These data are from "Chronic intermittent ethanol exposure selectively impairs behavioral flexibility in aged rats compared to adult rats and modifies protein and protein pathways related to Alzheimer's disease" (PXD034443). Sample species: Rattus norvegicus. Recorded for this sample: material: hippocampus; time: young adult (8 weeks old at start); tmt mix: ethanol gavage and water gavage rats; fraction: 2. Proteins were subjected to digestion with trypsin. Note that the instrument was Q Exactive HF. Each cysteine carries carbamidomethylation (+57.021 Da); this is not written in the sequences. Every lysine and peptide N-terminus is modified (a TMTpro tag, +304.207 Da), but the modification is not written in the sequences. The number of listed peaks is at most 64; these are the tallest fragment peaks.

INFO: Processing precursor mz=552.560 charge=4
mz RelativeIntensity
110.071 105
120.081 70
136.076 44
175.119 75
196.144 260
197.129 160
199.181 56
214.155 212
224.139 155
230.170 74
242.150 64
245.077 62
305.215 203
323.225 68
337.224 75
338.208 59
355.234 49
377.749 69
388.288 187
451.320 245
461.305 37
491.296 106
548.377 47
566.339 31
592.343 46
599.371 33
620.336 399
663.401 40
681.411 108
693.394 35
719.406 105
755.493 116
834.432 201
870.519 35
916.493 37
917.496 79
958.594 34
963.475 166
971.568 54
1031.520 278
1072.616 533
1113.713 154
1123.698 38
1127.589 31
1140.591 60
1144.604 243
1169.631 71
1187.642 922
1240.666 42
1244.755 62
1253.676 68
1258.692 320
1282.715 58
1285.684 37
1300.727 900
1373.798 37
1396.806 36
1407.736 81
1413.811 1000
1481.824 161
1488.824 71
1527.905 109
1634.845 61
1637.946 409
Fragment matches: 451.32 [y1 +K]; 681.41 [y3 +ET]; 1113.71 [y4 +K]; 1244.76 [y5 +M]; 1373.80 [y6 +E]; 1488.82 [y7 +D]; 491.30 [b1 +W]; 620.34 [b2 +E]; 719.41 [b3 +V]; 834.43 [b4 +D]; 963.48 [b5 +E]; 663.40 [y3-H2O]; 592.34 [a2]; 305.22 [whole tag]
Suggested sequence: WEVDEMKETK (prob. 99%)
Modifications: only the fixed ones
Formula: C80[13C]21H162N16[15N]6O29S
Calculated mass: 2206.2125 Da
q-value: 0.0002
Measured neutral mass: 2206.211 Da
Stretches of unproven order: E8-T9